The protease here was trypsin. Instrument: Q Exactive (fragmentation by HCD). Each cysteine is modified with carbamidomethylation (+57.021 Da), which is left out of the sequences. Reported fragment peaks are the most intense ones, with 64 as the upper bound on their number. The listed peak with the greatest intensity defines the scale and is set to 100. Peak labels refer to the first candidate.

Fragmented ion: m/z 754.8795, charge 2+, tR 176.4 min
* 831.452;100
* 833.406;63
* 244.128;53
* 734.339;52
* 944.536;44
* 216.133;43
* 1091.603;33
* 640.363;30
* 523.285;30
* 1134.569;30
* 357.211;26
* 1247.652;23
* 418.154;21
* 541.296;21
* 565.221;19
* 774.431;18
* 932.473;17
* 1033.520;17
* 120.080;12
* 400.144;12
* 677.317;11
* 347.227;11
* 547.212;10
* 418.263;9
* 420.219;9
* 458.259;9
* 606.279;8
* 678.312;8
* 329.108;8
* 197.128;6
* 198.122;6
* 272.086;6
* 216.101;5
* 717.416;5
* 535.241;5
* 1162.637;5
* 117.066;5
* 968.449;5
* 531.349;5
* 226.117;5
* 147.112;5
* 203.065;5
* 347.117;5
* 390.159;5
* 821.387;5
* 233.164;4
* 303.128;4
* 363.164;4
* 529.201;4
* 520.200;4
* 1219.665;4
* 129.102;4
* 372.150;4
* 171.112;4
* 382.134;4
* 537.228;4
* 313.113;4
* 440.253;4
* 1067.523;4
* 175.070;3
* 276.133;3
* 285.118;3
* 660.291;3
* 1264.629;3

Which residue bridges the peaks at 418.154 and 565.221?
Spacing 147.067 -> phenylalanine (F), residue mass 147.068.

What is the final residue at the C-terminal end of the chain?
Lysine, K.

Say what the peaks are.
- 147.112: y1 +K
- 347.227: y3 +SL
- 418.263: y4 +A
- 531.349: y5 +L
- 717.416: y7 +GE
- 774.431: y8 +G
- 831.452: y9 +G
- 944.536: y10 +I
- 1091.603: y11 +F
- 1162.637: y12 +A
- 1219.665: y13 +G
- 203.065: b2 +DS
- 347.117: b4 +SG
- 418.154: b5 +A
- 565.221: b6 +F
- 678.312: b7 +I
- 129.102: y1-H2O
- 272.086: b3-H2O
- 329.108: b4-H2O
- 400.144: b5-H2O
- 547.212: b6-H2O
- 660.291: b7-H2O
- 175.070: a2
- 390.159: a5
- 537.228: a6
- 276.133: internal GAF
- 303.128: internal SSGA
- 363.164: internal SGAF
- 120.080: imm. F

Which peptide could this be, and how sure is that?
DSSGAFIGGGELASLK (secure)

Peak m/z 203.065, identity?
m/z 203.065 = b2; the first 2 residues (DS), charge 1+.

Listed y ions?
y1, y3, y4, y5, y7, y8, y9, y10, y11, y12 and y13.

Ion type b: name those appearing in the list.
b2, b4, b5, b6 and b7.

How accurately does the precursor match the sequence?
The computed m/z is 754.8832; the error is therefore -4.9 ppm.